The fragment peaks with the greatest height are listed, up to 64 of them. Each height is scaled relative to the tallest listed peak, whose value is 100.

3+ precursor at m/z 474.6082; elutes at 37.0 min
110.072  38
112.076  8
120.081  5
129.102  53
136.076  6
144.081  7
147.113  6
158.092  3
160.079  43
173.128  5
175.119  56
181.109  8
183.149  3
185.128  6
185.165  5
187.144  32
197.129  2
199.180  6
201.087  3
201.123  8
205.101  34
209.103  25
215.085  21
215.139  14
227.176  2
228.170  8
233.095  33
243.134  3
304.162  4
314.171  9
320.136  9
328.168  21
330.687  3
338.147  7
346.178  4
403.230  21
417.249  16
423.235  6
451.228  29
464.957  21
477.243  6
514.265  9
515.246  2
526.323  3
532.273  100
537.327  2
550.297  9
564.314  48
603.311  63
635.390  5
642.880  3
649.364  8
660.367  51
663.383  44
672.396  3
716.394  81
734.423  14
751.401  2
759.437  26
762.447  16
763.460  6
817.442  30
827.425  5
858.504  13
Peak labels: 110.072 is Imm-H, 158.092 is y1-NH3, 175.119 is y1, 181.109 is a2, 199.180 is internal-LI-CO, 201.087 is internal-AE, 209.103 is b2, 215.139 is internal-EL-CO, 227.176 is internal-LI, 228.170 is internal-VK, 243.134 is internal-EL, 314.171 is internal-AEL, 320.136 is b3-H2O, 330.687 is y5++, 338.147 is b3, 403.230 is y3, 423.235 is a4, 451.228 is b4, 514.265 is y4-H2O, 515.246 is y4-NH3, 532.273 is y4, 564.314 is b5, 635.390 is a6, 642.880 is y11++, 660.367 is y5, 663.383 is b6, 759.437 is y6, 762.447 is b7, 858.504 is y7
Call: HAELIVVKELDR
Assignment confidence: very high
Mods: none
Error: -0.7 ppm
Protein: Protocadherin-12 (PCDH12, Q9NPG4)
Organism: Homo sapiens
Observed mass: 1420.803 Da
Residues the ladder does not order: L10-D11

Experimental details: Taxon: Homo sapiens. The protein sample was treated with trypsin for digestion. Method used for fragmentation: HCD.